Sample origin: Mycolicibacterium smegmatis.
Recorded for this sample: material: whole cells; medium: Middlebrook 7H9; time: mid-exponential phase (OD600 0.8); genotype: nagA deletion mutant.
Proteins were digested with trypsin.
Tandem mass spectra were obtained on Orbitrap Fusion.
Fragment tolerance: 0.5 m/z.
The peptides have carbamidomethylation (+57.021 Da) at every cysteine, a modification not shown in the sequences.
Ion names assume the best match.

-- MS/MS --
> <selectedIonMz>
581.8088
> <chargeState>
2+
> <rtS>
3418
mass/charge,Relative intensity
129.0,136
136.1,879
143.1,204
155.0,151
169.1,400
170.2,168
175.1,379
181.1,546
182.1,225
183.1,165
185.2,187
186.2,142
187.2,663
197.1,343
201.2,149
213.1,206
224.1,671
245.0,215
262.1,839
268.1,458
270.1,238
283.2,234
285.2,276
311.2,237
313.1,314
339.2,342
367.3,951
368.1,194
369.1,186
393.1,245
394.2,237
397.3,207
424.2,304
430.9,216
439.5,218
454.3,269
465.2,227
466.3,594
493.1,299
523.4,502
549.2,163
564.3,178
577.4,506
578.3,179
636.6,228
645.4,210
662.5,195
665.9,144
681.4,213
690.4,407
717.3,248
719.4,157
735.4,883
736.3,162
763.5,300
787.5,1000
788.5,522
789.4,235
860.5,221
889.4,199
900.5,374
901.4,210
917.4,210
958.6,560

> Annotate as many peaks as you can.
y2 = 187.2; b2 = 197.1; b4 = 367.3; b5 = 466.3; b6 = 523.4; b8 = 735.4; b10 = 889.4; b8-H2O = 717.3; a3 = 268.1; a4 = 339.2; a2 or y2-H2O = 169.1; b4 iso1 = 368.1; b8 iso1 = 736.3

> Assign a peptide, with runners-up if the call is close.
VPVAVGPDPGSAP (0.98)